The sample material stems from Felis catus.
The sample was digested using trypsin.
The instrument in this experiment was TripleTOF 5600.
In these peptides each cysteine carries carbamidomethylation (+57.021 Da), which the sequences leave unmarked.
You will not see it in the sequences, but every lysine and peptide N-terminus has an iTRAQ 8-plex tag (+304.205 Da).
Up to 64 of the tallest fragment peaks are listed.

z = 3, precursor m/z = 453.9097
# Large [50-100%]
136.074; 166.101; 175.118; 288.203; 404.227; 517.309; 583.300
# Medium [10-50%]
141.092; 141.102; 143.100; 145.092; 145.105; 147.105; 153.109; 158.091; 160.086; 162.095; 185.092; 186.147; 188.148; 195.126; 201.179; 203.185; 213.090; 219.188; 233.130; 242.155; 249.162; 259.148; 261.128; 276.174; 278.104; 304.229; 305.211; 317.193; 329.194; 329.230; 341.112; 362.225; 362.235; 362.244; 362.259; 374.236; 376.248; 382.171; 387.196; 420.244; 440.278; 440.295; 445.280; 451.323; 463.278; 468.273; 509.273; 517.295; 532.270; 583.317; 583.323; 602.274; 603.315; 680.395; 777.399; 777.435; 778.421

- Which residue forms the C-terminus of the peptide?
  R (arginine).

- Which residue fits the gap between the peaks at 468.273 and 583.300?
  Observed 115.027, residue mass 115.027, matched to aspartate (D).

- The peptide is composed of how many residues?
  8 residues.

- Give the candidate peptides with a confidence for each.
  YDPYLQTR
Match confidence: very high
Other possibilities: n/a

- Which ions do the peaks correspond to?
  136.074: immonium Y | 158.091: y1-NH3 | 175.118: y1 | 305.211: intact tag | 387.196: y3-NH3 | 404.227: y3 | 440.278: a1 | 468.273: b1 | 517.309: y4 | 583.300: b2 | 603.315: internal PYLQT | 777.435: y6

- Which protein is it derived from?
  Elongator complex protein 3 (ELP3, A0ABI7ZRI0), residues 142 to 149.

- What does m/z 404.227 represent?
  m/z 404.227 is labelled y3, which refers to the last 3 residues (QTR), charge 1+.

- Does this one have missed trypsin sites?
  Zero.

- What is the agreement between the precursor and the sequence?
  Computed m/z 453.9118, giving -4.7 ppm error.